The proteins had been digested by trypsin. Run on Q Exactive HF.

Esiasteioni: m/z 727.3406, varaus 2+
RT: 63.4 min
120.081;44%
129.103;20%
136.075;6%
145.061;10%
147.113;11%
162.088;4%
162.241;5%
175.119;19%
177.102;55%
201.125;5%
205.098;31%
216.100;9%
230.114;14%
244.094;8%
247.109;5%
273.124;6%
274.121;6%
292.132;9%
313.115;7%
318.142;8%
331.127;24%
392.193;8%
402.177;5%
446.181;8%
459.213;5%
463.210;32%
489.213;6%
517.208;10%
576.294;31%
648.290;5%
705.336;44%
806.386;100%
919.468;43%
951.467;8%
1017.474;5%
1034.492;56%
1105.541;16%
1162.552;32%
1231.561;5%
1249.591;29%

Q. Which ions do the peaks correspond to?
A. 175.119 is y1 +R | 463.210 is y3 +C(cam)Q | 576.294 is y4 +I | 705.336 is y5 +E | 806.386 is y6 +T | 919.468 is y7 +L | 1034.492 is y8 +D | 1105.541 is y9 +A | 1162.552 is y10 +G | 1249.591 is y11 +S | 205.098 is b2 +GF | 292.132 is b3 +S | 446.181 is y3-17 | 1017.474 is y8-17 | 274.121 is b3-18 | 402.177 is b5-18 | 517.208 is b6-18 | 177.102 is a2 | 145.061 is internal-SG | 216.100 is internal-SGA | 244.094 is internal-GAD | 331.127 is internal-SGAD | 120.081 is immonium F

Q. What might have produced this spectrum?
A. {"GFSGADLTEIC(cam)QR": "99%"}

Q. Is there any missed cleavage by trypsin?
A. Zero.